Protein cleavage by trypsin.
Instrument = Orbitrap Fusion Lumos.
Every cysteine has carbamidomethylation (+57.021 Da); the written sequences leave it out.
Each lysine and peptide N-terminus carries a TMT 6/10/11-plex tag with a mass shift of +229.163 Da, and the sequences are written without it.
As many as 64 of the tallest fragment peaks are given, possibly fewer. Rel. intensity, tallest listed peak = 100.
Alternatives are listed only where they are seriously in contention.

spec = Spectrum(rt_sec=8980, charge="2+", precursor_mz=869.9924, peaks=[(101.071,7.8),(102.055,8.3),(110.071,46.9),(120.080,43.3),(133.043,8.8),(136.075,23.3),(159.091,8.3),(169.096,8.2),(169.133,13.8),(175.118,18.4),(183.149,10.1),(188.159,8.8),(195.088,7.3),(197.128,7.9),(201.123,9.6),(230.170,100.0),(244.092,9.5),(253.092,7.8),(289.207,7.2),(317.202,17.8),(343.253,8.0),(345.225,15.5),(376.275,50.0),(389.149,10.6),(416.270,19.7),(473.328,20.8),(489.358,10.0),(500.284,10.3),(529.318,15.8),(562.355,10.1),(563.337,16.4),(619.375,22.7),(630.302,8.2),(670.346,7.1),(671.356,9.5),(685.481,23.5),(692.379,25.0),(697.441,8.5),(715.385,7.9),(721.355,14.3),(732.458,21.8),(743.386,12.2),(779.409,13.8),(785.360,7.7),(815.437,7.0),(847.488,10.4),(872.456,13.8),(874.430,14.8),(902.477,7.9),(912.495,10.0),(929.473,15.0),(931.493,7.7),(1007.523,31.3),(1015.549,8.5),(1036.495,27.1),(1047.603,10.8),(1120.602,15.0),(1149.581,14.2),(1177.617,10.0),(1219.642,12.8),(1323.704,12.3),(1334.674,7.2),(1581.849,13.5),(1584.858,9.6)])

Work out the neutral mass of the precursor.
(m/z − 1.00728) × 2 = 1737.970 Da.

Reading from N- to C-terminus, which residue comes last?
Residue: lysine (K).

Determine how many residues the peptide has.
Residues: 11.

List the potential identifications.
SVFESLDLGWK
Chance of being right: 0.99

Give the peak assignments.
376.275 is y_1 | 562.355 is y_2 | 619.375 is y_3 | 732.458 is y_4 | 847.488 is y_5 | 1047.603 is y_7 | 1323.704 is y_9 | 317.202 is b_1 | 416.270 is b_2 | 563.337 is b_3 | 692.379 is b_4 | 779.409 is b_5 | 1007.523 is b_7 | 1120.602 is b_8 | 1177.617 is b_9 | 289.207 is a_1 | 102.055 is immonium E | 120.080 is immonium F | 159.091 is immonium W | 230.170 is intact tag

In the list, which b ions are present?
b1, b2, b3, b4, b5, b7, b8 and b9.

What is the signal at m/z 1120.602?
Peak at m/z 1120.602, assigned b_8: the first 8 residues (SVFESLDL), charge 1+.

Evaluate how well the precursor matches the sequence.
Referenced to the computed m/z of 869.9926, the error is -0.3 ppm.

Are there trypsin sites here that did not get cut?
None.